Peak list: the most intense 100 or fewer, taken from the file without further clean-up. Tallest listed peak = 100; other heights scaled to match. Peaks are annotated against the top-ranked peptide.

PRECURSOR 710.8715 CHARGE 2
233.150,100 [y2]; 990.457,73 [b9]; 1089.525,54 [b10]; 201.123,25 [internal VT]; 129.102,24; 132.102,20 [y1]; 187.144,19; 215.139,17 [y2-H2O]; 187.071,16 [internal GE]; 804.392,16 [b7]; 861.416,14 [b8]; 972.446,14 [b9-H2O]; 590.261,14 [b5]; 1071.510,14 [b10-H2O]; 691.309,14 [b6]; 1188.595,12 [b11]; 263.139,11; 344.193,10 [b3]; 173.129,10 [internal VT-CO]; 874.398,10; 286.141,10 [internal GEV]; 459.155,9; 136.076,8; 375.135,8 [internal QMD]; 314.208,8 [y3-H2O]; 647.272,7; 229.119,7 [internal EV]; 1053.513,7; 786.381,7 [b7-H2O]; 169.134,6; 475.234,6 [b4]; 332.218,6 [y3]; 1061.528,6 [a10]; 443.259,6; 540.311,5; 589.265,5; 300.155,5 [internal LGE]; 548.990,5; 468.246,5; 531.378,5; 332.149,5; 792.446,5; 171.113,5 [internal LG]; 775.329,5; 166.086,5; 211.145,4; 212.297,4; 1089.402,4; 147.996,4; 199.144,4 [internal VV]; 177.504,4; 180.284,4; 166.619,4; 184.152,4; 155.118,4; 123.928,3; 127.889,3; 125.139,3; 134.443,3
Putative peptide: SKQMDTLGEVVTL
Confidence: very strong, 99%
Mods: none; Monoisotopic mass: 1419.7279 Da; Mass error: +0.4 ppm; Explained intensity: 71%; Bond coverage: 10 of 12; Protein: Small ribosomal subunit protein mS29 (dap-3, G5EFC8); Protein's organism: Caenorhabditis elegans; Precursor neutral mass: 1419.728 Da; Stretches of unproven order: S1-Q3

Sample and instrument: This sample is of Caenorhabditis elegans origin. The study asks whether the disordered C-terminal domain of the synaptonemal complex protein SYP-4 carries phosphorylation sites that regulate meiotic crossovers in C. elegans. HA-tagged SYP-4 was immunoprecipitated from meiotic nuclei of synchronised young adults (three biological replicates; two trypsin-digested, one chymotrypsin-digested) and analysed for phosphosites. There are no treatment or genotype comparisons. Conditions of this sample: strain: syp-4::ha(ie29); gfp::cosa-1(meIs8); genotype: HA-tagged SYP-4, GFP-tagged COSA-1; material: meiotic nuclei from germline; time: young adult (48 hours after L1); medium: peptone-enriched nematode growth medium with E. coli OP50; treatment: bait: anti-HA antibody (SYP-4::HA); extract: anti-HA immunoprecipitation, in-gel digestion. Peptides were generated by digestion with chymotrypsin.